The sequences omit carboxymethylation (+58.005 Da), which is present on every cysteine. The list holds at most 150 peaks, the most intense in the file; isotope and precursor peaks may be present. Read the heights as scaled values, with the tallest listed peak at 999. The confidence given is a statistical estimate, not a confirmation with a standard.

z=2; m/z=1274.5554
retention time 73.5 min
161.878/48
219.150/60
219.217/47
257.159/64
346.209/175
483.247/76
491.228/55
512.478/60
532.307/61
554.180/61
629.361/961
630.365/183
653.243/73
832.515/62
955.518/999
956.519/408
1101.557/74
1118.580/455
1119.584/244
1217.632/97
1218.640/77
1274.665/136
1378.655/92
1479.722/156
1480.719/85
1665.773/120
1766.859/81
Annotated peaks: y_3 +AQK = 346.209, y_5 +SV = 532.307, y_6 +P = 629.361, y_9 +PTQ = 955.518, y_10 +Y = 1118.580, y_11 +V = 1217.632, y_12 +C = 1378.655, y_13 +T = 1479.722, y_15 +GE = 1665.773, b_5 = 653.243, y_2-H2O = 257.159, y_10-NH3 = 1101.557, a_2 = 219.150, y_6+i = 630.365, y_9+i = 956.519, y_10+i = 1119.584, y_11+i = 1218.640, y_13+i = 1480.719
Best candidate: VFCNMETGETCVYPTQPSVAQK (confidence 99%)
Modifications: only the fixed ones | Formula: C108H166N26O39S3 | Monoisotopic mass: 2547.0968 Da | Error: -0.2 ppm | Explained intensity: 88% | Backbone bonds with an ion: 10 of 21 | Source protein: Collagen alpha-1(I) chain (COL1A1, P02452) | Location: 1289-1310 | Organism: Homo sapiens

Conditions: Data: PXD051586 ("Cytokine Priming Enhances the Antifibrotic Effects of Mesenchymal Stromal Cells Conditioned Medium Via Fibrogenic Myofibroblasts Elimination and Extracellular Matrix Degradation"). Species: Homo sapiens. Sample details: strain: adipose-derived mesenchymal stromal cells; material: conditioned medium; treatment: none (resting); extract: proteins retained on 3 kDa filter. The peptides come from proteins digested with trypsin. Mass spectrometer: Orbitrap Fusion.